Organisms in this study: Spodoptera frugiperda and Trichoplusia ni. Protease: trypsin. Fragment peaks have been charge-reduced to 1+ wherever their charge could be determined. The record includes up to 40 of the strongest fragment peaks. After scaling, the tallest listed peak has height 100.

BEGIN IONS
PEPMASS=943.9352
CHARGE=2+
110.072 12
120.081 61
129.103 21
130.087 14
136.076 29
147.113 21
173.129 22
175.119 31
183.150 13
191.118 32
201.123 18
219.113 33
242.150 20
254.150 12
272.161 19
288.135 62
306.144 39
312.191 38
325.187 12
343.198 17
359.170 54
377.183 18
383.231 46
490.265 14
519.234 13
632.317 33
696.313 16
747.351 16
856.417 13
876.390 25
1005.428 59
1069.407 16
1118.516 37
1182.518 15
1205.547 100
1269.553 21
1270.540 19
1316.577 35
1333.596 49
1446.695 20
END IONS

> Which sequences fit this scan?
AFSALQSLEEDLC(+57.02)TM(+15.99)R
Reliability: 99%

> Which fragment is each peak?
m/z 120.08: Imm-F
m/z 175.12: y1
m/z 191.12: a2
m/z 219.11: b2
m/z 254.15: internal SAL-H2O
m/z 272.16: internal SAL
m/z 288.14: b3-H2O
m/z 306.14: b3
m/z 359.17: b4-H2O
m/z 377.18: b4
m/z 490.27: b5
m/z 519.23: y4-CH4SO
m/z 632.32: y5-CH4SO
m/z 696.31: y5
m/z 747.35: y6-CH4SO
m/z 876.39: y7-CH4SO
m/z 1005.43: y8-CH4SO
m/z 1118.52: y9-CH4SO
m/z 1182.52: y9
m/z 1205.55: y10-CH4SO
m/z 1269.55: y10
m/z 1446.70: y12-CH4SO

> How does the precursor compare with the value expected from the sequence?
Theoretical m/z 943.9348; mass error +0.4 ppm.

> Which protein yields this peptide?
Mediator of RNA polymerase II transcription subunit 1 (LOC118268904, A0A9R0D447, Spodoptera frugiperda), residues 197 to 212; number of other genes with the same peptide: 2.